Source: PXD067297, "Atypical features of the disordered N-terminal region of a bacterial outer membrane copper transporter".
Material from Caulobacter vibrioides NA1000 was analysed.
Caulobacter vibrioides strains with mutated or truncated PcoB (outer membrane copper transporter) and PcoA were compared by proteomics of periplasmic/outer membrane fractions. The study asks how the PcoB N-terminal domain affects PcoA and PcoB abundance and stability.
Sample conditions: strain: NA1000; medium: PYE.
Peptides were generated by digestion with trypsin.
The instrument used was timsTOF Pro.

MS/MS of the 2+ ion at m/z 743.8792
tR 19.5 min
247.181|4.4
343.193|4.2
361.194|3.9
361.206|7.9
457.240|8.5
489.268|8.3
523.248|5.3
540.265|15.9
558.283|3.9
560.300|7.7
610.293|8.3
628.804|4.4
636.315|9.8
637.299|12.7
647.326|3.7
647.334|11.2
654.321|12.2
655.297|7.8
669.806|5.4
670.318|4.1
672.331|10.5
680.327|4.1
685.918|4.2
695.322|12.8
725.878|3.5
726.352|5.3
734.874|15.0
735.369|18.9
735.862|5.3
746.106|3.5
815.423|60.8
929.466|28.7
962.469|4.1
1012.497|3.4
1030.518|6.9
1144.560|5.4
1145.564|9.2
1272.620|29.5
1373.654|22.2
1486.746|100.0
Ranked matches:
1. ITGANTNPASAGADVK | 99%
Modifications: none
Theoretical neutral mass: 1485.7423 Da
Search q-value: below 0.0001
From protein: Type I secretion outer membrane protein rsaFb (rsaFb, A0A0H3C7S5)
Location: 78-93
Observed mass: 1485.744 Da
Order not shown by the fragments: G3-A4, P8-A9, G12-A13, D14-K16
Fragment matches: 1486.75: precursor; 815.42: y9; 1272.62: y14; 929.47: y10; 1373.65: y15; 735.37: precursor-NH3²⁺; 734.87: precursor-H2O²⁺; 654.32: b7-H2O; 647.33: y7; 672.33: b7; 457.24: b5; 489.27: y5; 361.21: y3; 655.30: b7-NH3; 560.30: y6; 1030.52: y11; 1144.56: y12; 343.19: b4; 558.28: b6; 1012.50: y11-H2O